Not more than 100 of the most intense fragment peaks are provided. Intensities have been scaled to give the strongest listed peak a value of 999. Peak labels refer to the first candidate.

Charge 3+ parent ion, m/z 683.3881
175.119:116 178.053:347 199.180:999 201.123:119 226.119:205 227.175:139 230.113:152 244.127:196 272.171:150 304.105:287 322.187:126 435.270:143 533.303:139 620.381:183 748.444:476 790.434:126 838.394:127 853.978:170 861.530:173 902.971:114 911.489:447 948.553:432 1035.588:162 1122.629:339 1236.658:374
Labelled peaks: 175.119 is y1+ | 199.180 is a2+ | 201.123 is int(SL) | 227.175 is b2+ | 230.113 is int(TQ) | 244.127 is int(DK) | 322.187 is y2+ | 435.270 is y3+ | 620.381 is y4+ | 748.444 is y5+ | 853.978 is y14++ | 861.530 is y6+ | 902.971 is y15-NH3++ | 911.489 is y15++ | 948.553 is y7+ | 1035.588 is y8+ | 1122.629 is y9+ | 1236.658 is y10+
Candidate peptides:
* IIDKTQLNSSSLQK(cam)LFR [90%]
Modified residues: carbamidomethylation on K14; Molecular formula: C90H154N26O28; Calculated mass: 2047.1426 Da; Precursor mass error: -0.1 ppm; Backbone bonds with an ion: 12 of 16; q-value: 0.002

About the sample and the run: The sample derives from Homo sapiens. Experimental condition: strain: 293A; material: immunopurified MARK2 gel band from transfected cells; genotype: MARK2-K82R (kinase inactive) overexpression. Protein cleavage by trypsin. Acquisition details: instrument Q Exactive HF, fragmentation HCD.